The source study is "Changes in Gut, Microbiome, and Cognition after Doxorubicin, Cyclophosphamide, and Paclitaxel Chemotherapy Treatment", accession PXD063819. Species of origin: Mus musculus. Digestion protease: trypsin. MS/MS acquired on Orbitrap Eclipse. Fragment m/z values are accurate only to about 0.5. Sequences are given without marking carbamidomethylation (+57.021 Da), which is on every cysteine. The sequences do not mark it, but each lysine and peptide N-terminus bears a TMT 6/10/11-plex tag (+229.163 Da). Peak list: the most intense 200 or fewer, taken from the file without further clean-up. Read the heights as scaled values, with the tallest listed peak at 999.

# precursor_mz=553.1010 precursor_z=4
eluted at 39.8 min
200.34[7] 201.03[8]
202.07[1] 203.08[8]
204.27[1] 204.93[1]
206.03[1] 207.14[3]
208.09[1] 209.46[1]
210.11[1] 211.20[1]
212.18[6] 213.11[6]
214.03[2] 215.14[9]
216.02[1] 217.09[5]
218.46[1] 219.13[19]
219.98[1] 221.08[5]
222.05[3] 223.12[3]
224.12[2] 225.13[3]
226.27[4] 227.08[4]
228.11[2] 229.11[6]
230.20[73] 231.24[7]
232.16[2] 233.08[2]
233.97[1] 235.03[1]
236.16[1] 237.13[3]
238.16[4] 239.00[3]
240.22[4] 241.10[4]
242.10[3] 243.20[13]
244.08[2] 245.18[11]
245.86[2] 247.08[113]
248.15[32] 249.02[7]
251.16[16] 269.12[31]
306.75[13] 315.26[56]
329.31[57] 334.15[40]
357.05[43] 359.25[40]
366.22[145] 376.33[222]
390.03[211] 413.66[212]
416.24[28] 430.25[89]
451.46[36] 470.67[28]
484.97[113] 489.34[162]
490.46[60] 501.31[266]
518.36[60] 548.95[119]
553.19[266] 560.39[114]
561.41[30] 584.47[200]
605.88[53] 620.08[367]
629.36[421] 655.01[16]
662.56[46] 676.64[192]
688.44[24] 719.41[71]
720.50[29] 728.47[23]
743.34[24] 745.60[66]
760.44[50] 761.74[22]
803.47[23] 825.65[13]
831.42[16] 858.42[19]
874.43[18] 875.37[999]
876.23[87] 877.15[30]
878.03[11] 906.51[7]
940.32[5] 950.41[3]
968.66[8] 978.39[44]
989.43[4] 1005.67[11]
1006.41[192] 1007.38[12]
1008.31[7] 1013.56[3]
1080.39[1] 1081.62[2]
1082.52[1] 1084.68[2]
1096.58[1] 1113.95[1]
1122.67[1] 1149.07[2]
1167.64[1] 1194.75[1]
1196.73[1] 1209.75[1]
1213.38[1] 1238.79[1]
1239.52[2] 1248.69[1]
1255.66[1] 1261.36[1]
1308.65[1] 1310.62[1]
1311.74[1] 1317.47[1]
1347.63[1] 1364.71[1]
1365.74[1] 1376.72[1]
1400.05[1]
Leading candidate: KLMHQAALLGQALK
Est. probability: 0.99
Alternatives: none close
Modified residues: only the fixed ones | Precursor error: -0.0 ppm | Protein: Thioredoxin reductase 1, cytoplasmic (Txnrd1, Q9JMH6) | Location: 182-195 | Protein's organism: Mus musculus | Precursor neutral mass: 2208.375 Da | Stretches of unproven order: K1-M3, Q5-A6
Peak identities: y(1) at 376.33, y(2) at 489.34, y(3) at 560.39, y(4) at 688.44, y(5) at 745.60, y(6)++ at 430.25, b(3)++ at 416.24, b(4)++ at 484.97, b(6)++ at 584.47, b(7)++ at 620.08, b(7)+++ at 413.66, b(8)++ at 676.64, b(8)+++ at 451.46, b(10)++ at 761.74, y(1)-NH3 at 359.25, y(5)-NH3 at 728.47, y(2) iso1 at 490.46, y(3) iso1 at 561.41